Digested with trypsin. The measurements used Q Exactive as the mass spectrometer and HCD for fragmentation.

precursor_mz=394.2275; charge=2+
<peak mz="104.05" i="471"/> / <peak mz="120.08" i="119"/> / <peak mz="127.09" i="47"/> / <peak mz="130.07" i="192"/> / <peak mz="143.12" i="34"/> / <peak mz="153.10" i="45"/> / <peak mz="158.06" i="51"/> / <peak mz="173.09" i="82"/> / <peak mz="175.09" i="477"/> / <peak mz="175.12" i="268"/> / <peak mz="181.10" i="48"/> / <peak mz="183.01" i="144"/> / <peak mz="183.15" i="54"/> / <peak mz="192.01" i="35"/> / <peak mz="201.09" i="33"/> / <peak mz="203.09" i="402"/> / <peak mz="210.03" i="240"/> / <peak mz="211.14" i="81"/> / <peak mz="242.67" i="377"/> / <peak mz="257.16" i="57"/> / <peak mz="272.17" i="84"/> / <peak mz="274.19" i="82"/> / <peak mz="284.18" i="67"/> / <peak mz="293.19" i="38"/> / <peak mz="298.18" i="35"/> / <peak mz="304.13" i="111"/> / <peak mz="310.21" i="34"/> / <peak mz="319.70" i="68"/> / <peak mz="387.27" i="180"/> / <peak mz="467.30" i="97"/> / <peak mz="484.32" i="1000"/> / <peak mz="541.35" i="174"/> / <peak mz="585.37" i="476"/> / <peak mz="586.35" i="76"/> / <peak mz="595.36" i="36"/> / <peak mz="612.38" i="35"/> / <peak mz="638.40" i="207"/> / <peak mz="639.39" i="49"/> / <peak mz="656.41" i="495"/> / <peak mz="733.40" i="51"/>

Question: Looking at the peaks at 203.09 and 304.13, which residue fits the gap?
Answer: With a residue mass of 101.05, threonine (T) matches the gap of 101.04.

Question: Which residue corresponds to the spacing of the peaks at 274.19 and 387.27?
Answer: The residue matching the gap of 113.08 is leucine or isoleucine (L/I), residue mass 113.08.

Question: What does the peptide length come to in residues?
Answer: Length: 7 residues.

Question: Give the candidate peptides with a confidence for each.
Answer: MATPLVR
Certainty: secure, 99%

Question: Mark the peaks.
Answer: 104.05 imm M, 173.09 AT internal, 175.09 a2, 175.12 y1, 183.15 PL-28 internal, 203.09 b2, 211.14 PL internal, 242.67 y4(2+), 257.16 y2-17, 274.19 y2, 284.18 y5-18(2+), 293.19 y5(2+), 304.13 b3, 310.21 PLV internal, 319.70 y6-18(2+), 387.27 y3, 467.30 y4-17, 484.32 y4, 585.37 y5, 638.40 y6-18, 656.41 y6

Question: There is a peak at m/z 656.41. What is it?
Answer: m/z 656.41 = y6; the last 6 residues (ATPLVR), charge 1+.

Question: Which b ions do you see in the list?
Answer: b2 and b3.

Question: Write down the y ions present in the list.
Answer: y1, y2, y3, y4, y5 and y6.

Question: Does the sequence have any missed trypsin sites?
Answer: Missed cleavages: none.